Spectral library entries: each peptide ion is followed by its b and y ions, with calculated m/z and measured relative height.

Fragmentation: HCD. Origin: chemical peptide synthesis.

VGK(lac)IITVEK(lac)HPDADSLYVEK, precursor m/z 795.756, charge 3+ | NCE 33
147.113; 11 y1
157.097; 4 b2
276.155; 14 y2
357.213; 100 b3
375.224; 11 y3
470.297; 12 b4
538.287; 11 y4
568.777; 2 y10++
583.381; 2 b5
625.361; 3 b10++
637.307; 5 y11++
684.429; 1 b6
737.365; 6 y12++
738.403; 7 y6
801.886; 6 y13++
851.420; 8 y14++
853.430; 2 y7
901.944; 23 y15++
924.467; 6 y8
958.486; 30 y16++
1015.028; 15 y17++
1039.494; 4 y9
1136.547; 65 y10
1143.597; 3 y19++
1273.606; 19 y11
1473.722; 6 y12
1602.765; 4 y13
1701.833; 2 y14
1802.881; 3 y15

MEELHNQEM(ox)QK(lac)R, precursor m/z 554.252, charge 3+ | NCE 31
175.119; 47 y1
188.121; 1 y2++
252.150; 6 y3++
261.090; 91 b2
320.642; 3 b5++
325.668; 6 y4++
375.235; 26 y2
377.663; 6 b6++
390.133; 17 b3
441.692; 5 b7++
454.219; 2 y6++
503.217; 3 b4
503.294; 47 y3
506.214; 3 b8++
511.240; 10 y7++
579.731; 1 b9++
579.770; 89 y8++
636.312; 46 y9++
640.276; 10 b5
650.329; 41 y4
700.833; 64 y10++
754.319; 3 b6
765.354; 100 y11++
779.372; 35 y5
882.377; 8 b7
907.430; 23 y6
1011.420; 5 b8
1021.473; 52 y7
1158.455; 1 b9
1158.532; 5 y8
1271.616; 1 y9
1286.514; 1 b10

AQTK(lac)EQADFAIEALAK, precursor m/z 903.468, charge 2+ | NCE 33
147.113; 19 y1
200.103; 87 b2
218.150; 33 y2
301.151; 25 b3
331.234; 32 y3
402.271; 49 y4
501.267; 12 b4
531.314; 57 y5
581.772; 6 b10++
630.309; 12 b5
638.314; 4 b11++
644.398; 26 y6
715.435; 27 y7
862.503; 36 y8
977.530; 56 y9
1048.567; 72 y10
1091.500; 6 b9
1162.537; 4 b10
1176.626; 79 y11
1305.668; 100 y12
1505.785; 28 y13
1606.832; 28 y14